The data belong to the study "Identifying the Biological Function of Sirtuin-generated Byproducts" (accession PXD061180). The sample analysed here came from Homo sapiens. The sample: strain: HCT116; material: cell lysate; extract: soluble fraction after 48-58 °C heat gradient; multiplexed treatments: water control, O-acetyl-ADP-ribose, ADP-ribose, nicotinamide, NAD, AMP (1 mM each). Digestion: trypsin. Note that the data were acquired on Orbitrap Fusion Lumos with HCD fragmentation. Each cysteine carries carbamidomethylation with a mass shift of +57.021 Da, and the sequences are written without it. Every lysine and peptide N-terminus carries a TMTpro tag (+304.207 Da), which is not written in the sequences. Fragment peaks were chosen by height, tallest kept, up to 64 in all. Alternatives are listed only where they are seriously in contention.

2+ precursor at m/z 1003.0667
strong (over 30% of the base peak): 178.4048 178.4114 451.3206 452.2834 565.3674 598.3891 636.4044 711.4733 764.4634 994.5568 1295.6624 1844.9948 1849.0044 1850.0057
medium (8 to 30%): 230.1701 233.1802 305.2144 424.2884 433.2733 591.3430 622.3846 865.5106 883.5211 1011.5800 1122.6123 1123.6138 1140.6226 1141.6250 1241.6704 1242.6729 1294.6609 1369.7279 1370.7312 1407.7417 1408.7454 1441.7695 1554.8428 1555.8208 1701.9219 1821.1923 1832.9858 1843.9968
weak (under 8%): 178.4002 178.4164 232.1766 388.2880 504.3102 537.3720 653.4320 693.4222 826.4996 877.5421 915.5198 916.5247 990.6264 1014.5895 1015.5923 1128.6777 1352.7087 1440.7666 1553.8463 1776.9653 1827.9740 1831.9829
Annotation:
- 452.2834: b1
- 451.3206: y1
- 565.3674: b2
- 1295.6624: b9 13C
- 598.3891: y2
- 636.4044: b3
- 994.5568: b6
- 764.4634: b4
- 711.4733: y3
- 305.2144: tag ion
- 1294.6609: b9
- 883.5211: y5
- 1123.6138: b7 13C
- 1408.7454: b10 13C
- 865.5106: b5
- 1242.6729: y8 13C
- 1122.6123: b7
- 424.2884: a1
- 1011.5800: y6
- 1141.6250: y7 13C
- 1241.6704: y8
- 1407.7417: b10
- 1370.7312: y9 13C
- 1140.6226: y7
- 1369.7279: y9
- 826.4996: y4
- 1440.7666: y10
- 537.3720: a2
- 1553.8463: y11
- 1352.7087: y9-17
Proposed peptide: FLAQTEQGDIFK
How sure: 99%
Elemental formula: C80[13C]14H147N17[15N]4O26; Backbone bonds with an ion: 11 of 11; From protein: Splicing factor 3B subunit 3 (SF3B3, Q15393); Protein's organism: Homo sapiens; Neutral mass: 2004.119 Da; Specificity: one end was not made by the enzyme; Stretches of unproven order: none